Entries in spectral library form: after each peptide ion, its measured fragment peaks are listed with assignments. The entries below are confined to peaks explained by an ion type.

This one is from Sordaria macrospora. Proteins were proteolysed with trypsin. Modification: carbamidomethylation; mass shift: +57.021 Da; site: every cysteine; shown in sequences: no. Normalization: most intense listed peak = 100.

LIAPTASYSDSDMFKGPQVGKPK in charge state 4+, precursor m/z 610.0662
171.113|12 [PT-CO internal]
173.093|4 [TA internal]
175.071|8 [SD-CO internal]
181.097|11 [PT-H2O internal]
199.108|11 [PT internal]
199.180|100 [a2]
203.067|12 [SD internal]
223.108|17 [SY-CO internal]
226.155|17 [y2-H2O]
227.175|55 [b2]
244.165|69 [y2]
251.102|6 [SY internal]
252.135|20 [APT-H2O internal]
270.145|16 [APT internal]
276.171|13 [FK internal]
283.141|4 [GPQ internal]
298.212|11 [b3]
318.094|7 [DSD internal]
334.107|4 [SDM internal]
341.181|5 [APTA internal]
357.176|7 [PTAS internal]
382.209|13 [GPQV internal]
405.124|4 [SDSD internal]
429.282|20 [y4]
469.794|7 [y9++]
510.304|12 [PQVGK internal]
528.351|13 [y5]
636.368|15 [b7-H2O]
654.378|12 [b7]
753.462|18 [y7]
810.483|59 [y8]
810.905|24 [y15++]
938.577|20 [y9]
1013.481|5 [y19-NH3++]
1085.656|32 [y10]
1088.536|3 [b11-H2O]
1331.715|20 [y12]
1418.737|31 [y13]
1533.771|31 [y14]
1602.782|7 [y15-H2O]
1870.890|22 [y17]
1941.946|25 [y18]
2042.974|20 [y19]
Assignment confidence: almost certain